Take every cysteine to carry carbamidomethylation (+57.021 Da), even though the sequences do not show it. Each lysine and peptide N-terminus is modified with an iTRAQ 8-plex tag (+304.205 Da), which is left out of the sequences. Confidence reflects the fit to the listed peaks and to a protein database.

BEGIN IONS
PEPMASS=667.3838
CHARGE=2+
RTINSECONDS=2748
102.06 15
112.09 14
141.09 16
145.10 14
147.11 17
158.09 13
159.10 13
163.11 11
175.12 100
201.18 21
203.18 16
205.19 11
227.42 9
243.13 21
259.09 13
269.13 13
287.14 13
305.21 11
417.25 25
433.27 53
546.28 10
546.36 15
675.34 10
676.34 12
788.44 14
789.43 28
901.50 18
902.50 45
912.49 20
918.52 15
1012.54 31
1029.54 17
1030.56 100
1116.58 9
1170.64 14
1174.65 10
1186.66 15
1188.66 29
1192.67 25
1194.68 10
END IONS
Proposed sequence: QLLEELER (prob. 95%)
Theoretical neutral mass: 1332.7556 Da
Explained intensity: 32%
Bond coverage: 5 of 7
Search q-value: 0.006
Protein match: Arginine and glutamate rich 1 (ARGLU1, A0A8C2NZY6)
Observed mass: 1332.753 Da
Order not fixed by the main ion series: L6-E7
Assigned peaks:
175.12 y1
417.25 y3
675.34 y5
901.50 y7
433.27 b1
546.36 b2
158.09 y1-NH3
287.14 y2-NH3
102.06 immonium E
112.09 immonium R-NH3

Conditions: organism=Capra hircus. Recorded for this sample: strain: Anhui white goat; material: ovary; itraq mix: prepubertal and pubertal ovaries. Peptides were generated by digestion with trypsin. Instrument of acquisition: Q Exactive HF.